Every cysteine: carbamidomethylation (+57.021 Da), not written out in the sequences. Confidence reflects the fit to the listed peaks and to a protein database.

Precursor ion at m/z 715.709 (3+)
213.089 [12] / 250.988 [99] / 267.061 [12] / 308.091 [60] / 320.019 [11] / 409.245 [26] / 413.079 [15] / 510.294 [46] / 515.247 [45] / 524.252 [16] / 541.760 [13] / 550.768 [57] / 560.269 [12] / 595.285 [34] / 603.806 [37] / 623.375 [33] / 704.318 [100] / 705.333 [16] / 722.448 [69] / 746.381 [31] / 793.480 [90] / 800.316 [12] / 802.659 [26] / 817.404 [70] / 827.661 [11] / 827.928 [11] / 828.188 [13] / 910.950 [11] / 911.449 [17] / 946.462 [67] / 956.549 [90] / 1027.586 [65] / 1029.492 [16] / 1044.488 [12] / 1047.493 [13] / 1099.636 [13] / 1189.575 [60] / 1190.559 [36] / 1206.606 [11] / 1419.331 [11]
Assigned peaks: y3 409.245 | y4 510.294 | y5 623.375 | y6 722.448 | y7 793.480 | y8 956.549 | y9 1027.586 | b8 704.318 | b9 817.404 | b10 946.462 | b11 1047.493 | b11^2 524.252 | b13 1189.575 | b13^2 595.285 | b11-H2O 1029.492 | b11-H2O^2 515.247 | b12-H2O^2 550.768
Peptide: KGSSASADIETAAYAVLTYVK (confidence 0.99)
Mods: none | Chemical formula: C95H153N23O33 | Calculated mass: 2144.1001 Da | Bond coverage: 11 of 20 | Measured neutral mass: 2144.105 Da | Residues the ladder does not order: K1-D8, Y19-K21

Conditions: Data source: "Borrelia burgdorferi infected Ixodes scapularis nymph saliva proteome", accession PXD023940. The sample: organism: Ixodes scapularis; material: saliva. Enzymatic digestion was performed using trypsin. MS/MS acquired on Q Exactive.